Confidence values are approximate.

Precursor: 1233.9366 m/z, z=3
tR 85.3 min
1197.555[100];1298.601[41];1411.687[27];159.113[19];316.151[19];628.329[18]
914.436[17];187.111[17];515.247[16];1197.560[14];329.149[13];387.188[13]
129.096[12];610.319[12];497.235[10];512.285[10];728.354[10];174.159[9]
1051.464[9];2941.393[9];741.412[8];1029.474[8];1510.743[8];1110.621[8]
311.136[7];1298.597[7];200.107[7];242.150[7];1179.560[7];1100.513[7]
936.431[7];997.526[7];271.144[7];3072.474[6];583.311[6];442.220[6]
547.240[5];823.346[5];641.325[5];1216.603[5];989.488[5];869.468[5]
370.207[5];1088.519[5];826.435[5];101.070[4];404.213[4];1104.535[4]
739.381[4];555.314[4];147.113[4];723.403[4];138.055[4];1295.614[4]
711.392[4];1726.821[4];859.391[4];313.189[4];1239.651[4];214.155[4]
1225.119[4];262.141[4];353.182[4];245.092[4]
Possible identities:
#1 SVEAQILQQLEVDYIDESEVLTPADWSEHIDK (prob. 99%)
Modifications: none
Error: +1.1 ppm
Explained intensity: 72%
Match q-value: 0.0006
Observed mass: 3698.788 Da
Residues whose order the peaks leave open: S1-V2, V12-E17, S18-E19, H29-I30
Peaks accounted for: 101.070 (imm(Q)), 147.113 (y1), 159.113 (a2), 187.111 (b2), 214.155 (internal QI-CO), 242.150 (internal QI), 262.141 (y2), 313.189 (internal AQI), 316.151 (b3), 370.207 (internal LQQ), 387.188 (b4), 497.235 (b5-H2O), 512.285 (y4), 515.247 (b5), 610.319 (b6-H2O), 628.329 (b6), 641.325 (y5), 723.403 (b7-H2O), 728.354 (y6), 741.412 (b7), 869.468 (b8), 914.436 (y7), 997.526 (b9), 1029.474 (y8), 1100.513 (y9), 1110.621 (b10), 1179.560 (y10-H2O), 1197.555 (y10), 1239.651 (b11), 1295.614 (y22++), 1298.601 (y11), 1411.687 (y12), 1510.743 (y13), 1726.821 (y15), 2941.393 (y25-H2O), 3072.474 (y26)

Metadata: The digesting enzyme was trypsin.